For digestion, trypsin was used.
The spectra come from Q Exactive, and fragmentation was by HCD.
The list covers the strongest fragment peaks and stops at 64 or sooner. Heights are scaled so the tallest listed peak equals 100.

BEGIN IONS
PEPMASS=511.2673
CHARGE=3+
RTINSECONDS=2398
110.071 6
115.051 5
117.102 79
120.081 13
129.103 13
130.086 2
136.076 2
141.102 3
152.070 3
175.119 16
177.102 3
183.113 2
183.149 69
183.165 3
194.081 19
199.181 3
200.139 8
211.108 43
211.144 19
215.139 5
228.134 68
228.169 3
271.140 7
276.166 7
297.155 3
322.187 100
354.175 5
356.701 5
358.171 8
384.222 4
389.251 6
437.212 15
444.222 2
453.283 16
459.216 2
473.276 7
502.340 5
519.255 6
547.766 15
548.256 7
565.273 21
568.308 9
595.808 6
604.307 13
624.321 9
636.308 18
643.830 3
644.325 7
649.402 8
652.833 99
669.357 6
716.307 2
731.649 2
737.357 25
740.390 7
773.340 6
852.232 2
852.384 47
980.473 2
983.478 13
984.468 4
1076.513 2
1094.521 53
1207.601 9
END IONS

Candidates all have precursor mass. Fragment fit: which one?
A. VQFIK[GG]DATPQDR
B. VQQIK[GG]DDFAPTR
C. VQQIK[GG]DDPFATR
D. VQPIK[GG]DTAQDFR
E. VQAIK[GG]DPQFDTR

Answer: D

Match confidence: confident
What each peak is: imm(F) (120.081) | y(1) (175.119) | internal PI-28 (183.149) | a(2) (200.139) | b(2)-17 (211.108) | internal PI (211.144) | b(2) (228.134) | y(2) (322.187) | internal K[GG]D (358.171) | y(3) (437.212) | internal PIK[GG] (453.283) | internal K[GG]DT (459.216) | y(8)^2+ (547.766) | y(4) (565.273) | internal PIK[GG]D (568.308) | y(9)^2+ (604.307) | y(5) (636.308) | y(10)-18^2+ (643.830) | y(10)-17^2+ (644.325) | y(10)^2+ (652.833) | internal PIK[GG]DT (669.357) | y(6) (737.357) | internal PIK[GG]DTA (740.390) | y(7) (852.384) | y(8)-18 (1076.513) | y(8) (1094.521) | y(9) (1207.601)